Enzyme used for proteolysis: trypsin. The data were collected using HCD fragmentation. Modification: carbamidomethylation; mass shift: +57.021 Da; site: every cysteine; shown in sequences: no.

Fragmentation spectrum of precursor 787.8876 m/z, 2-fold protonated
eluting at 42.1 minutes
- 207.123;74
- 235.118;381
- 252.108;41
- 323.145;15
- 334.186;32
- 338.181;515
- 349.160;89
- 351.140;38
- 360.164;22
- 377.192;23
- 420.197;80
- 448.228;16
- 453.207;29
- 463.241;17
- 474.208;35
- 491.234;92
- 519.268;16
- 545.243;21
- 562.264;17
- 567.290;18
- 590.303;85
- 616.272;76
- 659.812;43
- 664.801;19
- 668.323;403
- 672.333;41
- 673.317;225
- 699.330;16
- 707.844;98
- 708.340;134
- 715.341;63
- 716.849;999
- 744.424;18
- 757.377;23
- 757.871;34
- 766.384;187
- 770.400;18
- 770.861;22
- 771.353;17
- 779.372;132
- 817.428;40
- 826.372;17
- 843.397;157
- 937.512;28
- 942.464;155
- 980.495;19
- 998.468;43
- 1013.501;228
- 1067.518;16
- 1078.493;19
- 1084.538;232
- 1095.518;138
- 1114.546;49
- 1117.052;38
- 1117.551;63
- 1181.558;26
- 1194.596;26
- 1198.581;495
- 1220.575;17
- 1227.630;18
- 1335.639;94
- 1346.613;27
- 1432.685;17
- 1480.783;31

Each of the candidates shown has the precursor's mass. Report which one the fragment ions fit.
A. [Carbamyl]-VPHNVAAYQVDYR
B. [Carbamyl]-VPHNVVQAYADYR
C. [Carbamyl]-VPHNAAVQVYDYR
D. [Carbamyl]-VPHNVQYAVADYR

C.

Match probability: 0.99
Matched peaks: 207.123 is internal PH-CO; 235.118 is internal PH; 252.108 is internal HN; 323.145 is internal HNA; 338.181 is y2; 349.160 is internal PHN; 377.192 is b3; 420.197 is internal PHNA; 453.207 is y3; 463.241 is a4; 474.208 is b4-NH3; 491.234 is b4; 545.243 is b5-NH3; 590.303 is internal PHNAAV; 616.272 is y4; 659.812 is y11-NH3++; 668.323 is y11++; 707.844 is y12-H2O++; 708.340 is y12-NH3++; 715.341 is y5; 716.849 is y12++; 779.372 is parent-NH3++; 826.372 is y6-NH3; 843.397 is y6; 942.464 is y7; 1013.501 is y8; 1067.518 is y9-NH3; 1084.538 is y9; 1181.558 is y10-NH3; 1198.581 is y10; 1220.575 is b11-NH3; 1335.639 is y11; 1432.685 is y12